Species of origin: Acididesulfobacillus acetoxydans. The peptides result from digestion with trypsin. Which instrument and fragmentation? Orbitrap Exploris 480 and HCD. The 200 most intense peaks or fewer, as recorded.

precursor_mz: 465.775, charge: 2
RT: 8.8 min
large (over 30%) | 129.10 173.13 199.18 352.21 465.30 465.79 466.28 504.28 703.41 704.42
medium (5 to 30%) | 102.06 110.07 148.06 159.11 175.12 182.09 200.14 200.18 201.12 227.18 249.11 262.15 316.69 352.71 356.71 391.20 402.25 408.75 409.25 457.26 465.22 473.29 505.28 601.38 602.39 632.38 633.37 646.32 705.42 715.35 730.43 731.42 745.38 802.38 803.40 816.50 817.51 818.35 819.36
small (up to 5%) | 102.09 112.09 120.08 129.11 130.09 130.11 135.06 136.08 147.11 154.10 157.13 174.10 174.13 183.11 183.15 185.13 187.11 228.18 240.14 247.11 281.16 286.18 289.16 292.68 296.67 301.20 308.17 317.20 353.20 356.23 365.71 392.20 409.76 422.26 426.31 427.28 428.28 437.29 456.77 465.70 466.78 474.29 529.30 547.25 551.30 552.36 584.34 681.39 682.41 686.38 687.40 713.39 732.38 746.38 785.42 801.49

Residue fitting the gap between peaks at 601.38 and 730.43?
The step is 129.05; glutamate (E) has residue mass 129.04 and matches it.

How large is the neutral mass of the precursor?
The value is 929.535 Da, the product of (m/z − 1.00728) and 2.

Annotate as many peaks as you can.
102.06: immonium E | 112.09: immonium R-NH3 | 129.11: immonium R | 173.13: a2 | 174.13: a2 iso1 | 175.12: y1 | 183.11: b2-H2O | 201.12: b2 | 289.16: y2 | 292.68: y5-NH3^2 | 301.20: y5^2 | 356.71: y6-H2O^2 | 365.71: y6^2 | 402.25: y3 | 422.26: y7^2 | 456.77: precursor-H2O^2 | 457.26: precursor-NH3^2 | 473.29: y4 | 474.29: y4 iso1 | 529.30: b5 | 601.38: y5 | 602.39: y5 iso1 | 713.39: y6-NH3 | 730.43: y6 | 731.42: y6 iso1

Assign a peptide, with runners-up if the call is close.
SLEKALNR
Confidence: 99%
Another precursor seems to contribute: IIAKIESR [z=2] - 227.18: b2 | 262.15: y2 | 391.20: y3 | 426.31: b4 | 504.28: y4 | 632.38: y5 | 703.41: y6 | 816.50: y7